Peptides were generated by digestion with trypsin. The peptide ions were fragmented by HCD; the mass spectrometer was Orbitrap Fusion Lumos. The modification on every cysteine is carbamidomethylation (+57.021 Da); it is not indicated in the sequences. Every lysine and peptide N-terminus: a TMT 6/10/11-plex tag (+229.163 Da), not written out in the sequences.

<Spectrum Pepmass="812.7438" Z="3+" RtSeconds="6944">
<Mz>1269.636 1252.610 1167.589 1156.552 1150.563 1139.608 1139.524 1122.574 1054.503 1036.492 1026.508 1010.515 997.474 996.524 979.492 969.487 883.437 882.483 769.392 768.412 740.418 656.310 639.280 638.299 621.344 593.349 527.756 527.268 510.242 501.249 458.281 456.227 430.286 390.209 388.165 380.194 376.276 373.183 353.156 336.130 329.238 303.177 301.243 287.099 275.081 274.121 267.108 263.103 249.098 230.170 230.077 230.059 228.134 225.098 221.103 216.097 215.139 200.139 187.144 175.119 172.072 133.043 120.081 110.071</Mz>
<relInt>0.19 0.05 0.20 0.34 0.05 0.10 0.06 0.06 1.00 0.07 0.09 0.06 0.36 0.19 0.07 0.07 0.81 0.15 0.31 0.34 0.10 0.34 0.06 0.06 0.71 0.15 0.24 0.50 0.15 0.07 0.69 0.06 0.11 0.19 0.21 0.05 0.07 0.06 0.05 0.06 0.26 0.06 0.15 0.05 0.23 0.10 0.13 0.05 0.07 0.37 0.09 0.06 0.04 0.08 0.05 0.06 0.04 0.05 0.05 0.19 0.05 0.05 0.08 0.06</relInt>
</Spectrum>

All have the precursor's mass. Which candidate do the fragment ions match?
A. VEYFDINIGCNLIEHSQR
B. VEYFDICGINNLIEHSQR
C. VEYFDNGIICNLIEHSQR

C
Matched b and y ions: 15 for A, 15 for B and 18 for C.

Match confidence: near certain
Explained peaks:
ion	m/z
imm(H)	110.071
imm(F)	120.081
imm(C(cam))	133.043
NG internal	172.072
y1	175.119
NL-CO internal	200.139
SQ internal	216.097
HS internal	225.098
NL internal	228.134
DN internal	230.077
cleaved tag	230.170
EH-H2O internal	249.098
FD internal	263.103
EH internal	267.108
IC internal	274.121
CN internal	275.081
DNG internal	287.099
a1	301.243
y2	303.177
b1	329.238
HSQ internal	353.156
y3-NH3	373.183
IEH internal	380.194
ICN internal	388.165
y3	390.209
a2	430.286
b2	458.281
IICN internal	501.249
y4-NH3	510.242
y4	527.268
a3	593.349
b3	621.344
y5-H2O	638.299
y5-NH3	639.280
y5	656.310
a4	740.418
b4	768.412
y6	769.392
y7	882.483
b5	883.437
a6	969.487
y8-NH3	979.492
y8	996.524
b6	997.474
a7	1026.508
b7-H2O	1036.492
b7	1054.503
y9-NH3	1139.524
b8-NH3	1150.563
y9	1156.552
b8	1167.589
y10-NH3	1252.610
y10	1269.636